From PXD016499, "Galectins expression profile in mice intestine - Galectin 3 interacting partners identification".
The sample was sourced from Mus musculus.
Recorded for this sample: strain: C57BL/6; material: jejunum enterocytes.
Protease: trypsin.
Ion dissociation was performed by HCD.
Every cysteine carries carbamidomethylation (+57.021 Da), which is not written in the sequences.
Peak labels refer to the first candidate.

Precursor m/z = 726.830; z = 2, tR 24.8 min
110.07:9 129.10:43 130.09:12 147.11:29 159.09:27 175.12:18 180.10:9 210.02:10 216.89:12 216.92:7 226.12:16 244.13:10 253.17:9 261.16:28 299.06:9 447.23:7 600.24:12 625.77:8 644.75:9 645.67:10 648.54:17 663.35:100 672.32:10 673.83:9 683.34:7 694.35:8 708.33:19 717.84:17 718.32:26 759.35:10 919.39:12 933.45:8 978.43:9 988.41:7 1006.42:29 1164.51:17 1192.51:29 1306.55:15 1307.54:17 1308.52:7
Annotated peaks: 147.11 [y1]; 261.16 [y2]; 447.23 [y3]; 672.32 [b6]; 759.35 [b7]; 919.39 [b8]; 1006.42 [b9]; 1192.51 [b10]; 1306.55 [b11]; 129.10 [y1-H2O]; 130.09 [y1-NH3]; 244.13 [y2-NH3]; 253.17 [b2-NH3]; 988.41 [b9-H2O]; 978.43 [a9]; 1164.51 [a10]; 718.32 [precursor-NH3^2]; 159.09 [imm. W]
Sequences that fit:
1) IRDESASCSWNK: 99%
Molecular formula: C59H93N19O22S | Calculated monoisotopic mass: 1451.6463 Da | Matched intensity: 50% | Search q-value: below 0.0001 | Organism: Mus musculus | Precursor neutral mass: 1451.645 Da | Order not fixed by the main ion series: I1-A6